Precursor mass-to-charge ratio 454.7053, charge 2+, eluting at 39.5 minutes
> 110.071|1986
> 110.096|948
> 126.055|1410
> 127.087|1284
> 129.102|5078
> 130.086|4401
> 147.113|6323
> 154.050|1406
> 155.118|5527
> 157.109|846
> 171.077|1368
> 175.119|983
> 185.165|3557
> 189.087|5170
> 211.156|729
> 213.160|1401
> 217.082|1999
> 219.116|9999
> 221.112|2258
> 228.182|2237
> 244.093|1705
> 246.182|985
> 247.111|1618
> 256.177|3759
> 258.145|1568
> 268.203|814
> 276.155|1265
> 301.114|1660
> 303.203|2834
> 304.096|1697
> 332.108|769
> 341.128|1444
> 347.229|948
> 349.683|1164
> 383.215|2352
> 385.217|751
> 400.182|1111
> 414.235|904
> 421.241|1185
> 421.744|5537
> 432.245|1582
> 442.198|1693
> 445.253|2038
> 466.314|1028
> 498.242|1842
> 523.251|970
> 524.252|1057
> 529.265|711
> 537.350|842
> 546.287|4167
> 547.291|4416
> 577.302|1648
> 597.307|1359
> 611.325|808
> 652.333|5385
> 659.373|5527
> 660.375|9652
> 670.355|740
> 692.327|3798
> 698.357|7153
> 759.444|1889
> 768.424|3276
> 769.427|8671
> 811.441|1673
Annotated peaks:
y1	147.11
y2	276.16
y5	577.30
y6	692.33
b2	217.08
b3	332.11
y1-H2O	129.10
y1-NH3	130.09
y2-H2O	258.15
a2	189.09
Proposed sequence: SEDMGLEK
Estimated probability: 0.90
PTMs: none
Molecular formula: C36H61N9O16S
Precursor mass error: +0.4 ppm
Share of listed intensity explained: 19%
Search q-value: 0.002
Protein's organism: Dehalobacter restrictus

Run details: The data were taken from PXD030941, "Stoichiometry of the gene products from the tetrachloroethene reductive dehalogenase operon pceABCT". The origin of the sample is Dehalobacter restrictus. Proteins were cut into peptides with trypsin. Instrument and fragmentation method: Orbitrap Exploris 480, HCD.